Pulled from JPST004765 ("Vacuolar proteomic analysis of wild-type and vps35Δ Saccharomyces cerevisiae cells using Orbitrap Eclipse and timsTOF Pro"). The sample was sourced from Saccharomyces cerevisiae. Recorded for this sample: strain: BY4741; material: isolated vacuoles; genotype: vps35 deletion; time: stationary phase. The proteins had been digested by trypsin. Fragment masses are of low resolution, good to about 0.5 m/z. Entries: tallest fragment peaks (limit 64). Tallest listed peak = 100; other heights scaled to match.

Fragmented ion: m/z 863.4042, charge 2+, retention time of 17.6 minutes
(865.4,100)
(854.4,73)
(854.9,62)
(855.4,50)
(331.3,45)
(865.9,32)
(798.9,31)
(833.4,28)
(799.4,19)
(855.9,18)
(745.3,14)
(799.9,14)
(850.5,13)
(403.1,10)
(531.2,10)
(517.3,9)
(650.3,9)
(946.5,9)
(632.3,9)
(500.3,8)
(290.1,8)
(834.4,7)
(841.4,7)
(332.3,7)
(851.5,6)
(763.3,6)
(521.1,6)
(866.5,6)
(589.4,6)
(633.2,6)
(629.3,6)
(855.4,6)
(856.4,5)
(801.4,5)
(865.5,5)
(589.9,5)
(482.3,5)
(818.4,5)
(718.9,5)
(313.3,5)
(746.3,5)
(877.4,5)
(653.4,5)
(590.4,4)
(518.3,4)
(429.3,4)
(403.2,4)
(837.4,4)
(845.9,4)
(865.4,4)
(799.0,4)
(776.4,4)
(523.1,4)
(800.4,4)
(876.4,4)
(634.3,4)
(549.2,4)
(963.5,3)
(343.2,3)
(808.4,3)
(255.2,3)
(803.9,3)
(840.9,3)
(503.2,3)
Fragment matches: 331.3 y2 +RR, 517.3 y4 +AD, 850.5 y7 +GFE, 963.5 y8 +L, 482.3 y8++, 589.4 y10++ +TL, 653.4 y11++ +Q, 718.9 y12++ +M, 798.9 y13++ +C(cam), 290.1 b2 +EC(cam), 549.2 b4 +MQ, 650.3 b5 +T, 763.3 b6 +L, 876.4 b7 +L, 313.3 y2-H2O, 429.3 y3-NH3, 500.3 y4-NH3, 629.3 y5-NH3, 833.4 y7-NH3, 946.5 y8-NH3, 403.1 b3-H2O, 531.2 b4-H2O, 632.3 b5-H2O, 745.3 b6-H2O, 521.1 a4, 854.4 parent-H2O++, 518.3 y4 M+1, 834.4 y7-NH3 M+1, 851.5 y7 M+1
Plausible peptides:
- EC(cam)MQTLLGFEADRR, firm, 99%
PTMs: carbamidomethylation on C2 | Formula: C71H116N22O24S2 | Backbone bonds with an ion: 9 of 13 | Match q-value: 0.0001 | From protein: V-type proton ATPase subunit d (VMA6, P32366) | Species: Saccharomyces cerevisiae | Residues whose order the peaks leave open: G8-E10, A11-D12